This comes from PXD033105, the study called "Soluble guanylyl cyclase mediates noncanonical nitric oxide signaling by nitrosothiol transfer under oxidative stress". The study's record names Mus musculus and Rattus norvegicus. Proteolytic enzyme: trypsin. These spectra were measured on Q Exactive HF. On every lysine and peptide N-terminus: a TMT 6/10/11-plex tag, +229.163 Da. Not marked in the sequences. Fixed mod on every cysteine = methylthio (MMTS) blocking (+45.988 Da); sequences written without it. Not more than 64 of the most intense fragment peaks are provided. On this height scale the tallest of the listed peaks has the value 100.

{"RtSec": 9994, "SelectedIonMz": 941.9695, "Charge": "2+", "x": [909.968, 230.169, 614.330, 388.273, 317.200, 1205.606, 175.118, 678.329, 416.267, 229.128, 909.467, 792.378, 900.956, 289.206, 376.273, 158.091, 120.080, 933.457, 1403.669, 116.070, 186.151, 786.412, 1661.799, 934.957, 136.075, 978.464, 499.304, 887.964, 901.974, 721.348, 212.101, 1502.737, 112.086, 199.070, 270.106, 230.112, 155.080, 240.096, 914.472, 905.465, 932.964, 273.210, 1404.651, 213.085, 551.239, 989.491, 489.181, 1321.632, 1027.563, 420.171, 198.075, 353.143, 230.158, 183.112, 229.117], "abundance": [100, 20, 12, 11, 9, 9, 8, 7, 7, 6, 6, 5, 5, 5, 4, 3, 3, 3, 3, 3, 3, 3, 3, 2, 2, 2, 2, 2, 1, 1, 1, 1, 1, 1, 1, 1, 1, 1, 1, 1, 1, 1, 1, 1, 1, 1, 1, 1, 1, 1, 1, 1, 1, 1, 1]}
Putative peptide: SVM[Oxidation]DATQIAGLNCLR
Estimated confidence: secure
PTMs: oxidation on M3 | Chemical formula: C74[13C]4H136N21[15N]O25S3 | Monoisotopic mass: 1881.9314 Da | Precursor mass error: -3.7 ppm | Share of listed intensity explained: 78% | Cleavages seen: 8 of 14 | Neutral mass: 1881.924 Da | Residues the ladder does not order: M3-D4, A5-Q7, G10-L11, N12-L14
What each peak is: imm. R-NH3 = 112.09; y1-NH3 = 158.09; y1 = 175.12; cleaved tag = 230.17; a1 = 289.21; b1 = 317.20; a2 = 388.27; b2 = 416.27; y3-NH3 = 420.17; b3-CH4SO = 499.30; y4 = 551.24; b4-CH4SO = 614.33; b4 = 678.33; y6 = 721.35; b6-CH4SO = 786.41; y7 = 792.38; y8 = 905.47; precursor-CH4SO++ = 909.97; b7-CH4SO = 914.47; precursor-H2O++ = 932.96; precursor-NH3++ = 933.46; b7 = 978.46; y11 = 1205.61; y13-CH4SO = 1403.67; y14-CH4SO = 1502.74